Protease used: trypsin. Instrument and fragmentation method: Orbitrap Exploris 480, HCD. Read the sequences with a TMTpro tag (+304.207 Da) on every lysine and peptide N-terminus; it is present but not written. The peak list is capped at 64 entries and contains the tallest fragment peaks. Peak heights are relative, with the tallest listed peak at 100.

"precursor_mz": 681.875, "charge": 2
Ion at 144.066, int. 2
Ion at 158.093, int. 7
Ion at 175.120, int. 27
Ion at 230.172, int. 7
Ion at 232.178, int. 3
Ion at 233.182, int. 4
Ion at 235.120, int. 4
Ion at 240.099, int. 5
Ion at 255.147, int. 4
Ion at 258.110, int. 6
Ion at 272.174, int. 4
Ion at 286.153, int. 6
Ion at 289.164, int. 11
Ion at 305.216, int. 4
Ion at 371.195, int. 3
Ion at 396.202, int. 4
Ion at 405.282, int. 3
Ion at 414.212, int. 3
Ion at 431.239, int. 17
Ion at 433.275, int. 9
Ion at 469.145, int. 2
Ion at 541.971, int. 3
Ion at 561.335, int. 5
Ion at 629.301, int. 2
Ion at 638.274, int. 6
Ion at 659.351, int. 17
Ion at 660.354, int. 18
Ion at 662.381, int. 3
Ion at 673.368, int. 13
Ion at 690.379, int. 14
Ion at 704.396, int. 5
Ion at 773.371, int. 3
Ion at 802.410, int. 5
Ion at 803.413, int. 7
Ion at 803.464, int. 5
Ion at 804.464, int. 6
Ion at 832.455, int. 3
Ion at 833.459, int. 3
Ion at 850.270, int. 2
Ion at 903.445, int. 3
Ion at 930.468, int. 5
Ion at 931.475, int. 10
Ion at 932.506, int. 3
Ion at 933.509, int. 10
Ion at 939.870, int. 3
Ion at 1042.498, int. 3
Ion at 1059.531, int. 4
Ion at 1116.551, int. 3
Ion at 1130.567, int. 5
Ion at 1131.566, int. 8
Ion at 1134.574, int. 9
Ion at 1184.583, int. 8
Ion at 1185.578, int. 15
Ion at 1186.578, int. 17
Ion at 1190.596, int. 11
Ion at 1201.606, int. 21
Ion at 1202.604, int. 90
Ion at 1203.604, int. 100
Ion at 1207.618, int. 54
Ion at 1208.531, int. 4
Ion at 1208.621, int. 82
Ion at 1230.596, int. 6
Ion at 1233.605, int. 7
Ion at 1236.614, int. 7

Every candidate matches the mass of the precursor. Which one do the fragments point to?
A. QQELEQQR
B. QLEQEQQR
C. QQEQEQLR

A, that is, QQELEQQR.

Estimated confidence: very high, 99%
What each peak is:
175.120 y1
431.239 y3
690.379 b3
673.368 y5
433.275 b1
158.093 y1-NH3
286.153 y2-NH3
802.410 y6
803.464 b4
930.468 y7
561.335 b2
305.216 whole tag
932.506 b5
405.282 a1
662.381 a3
414.212 y3-NH3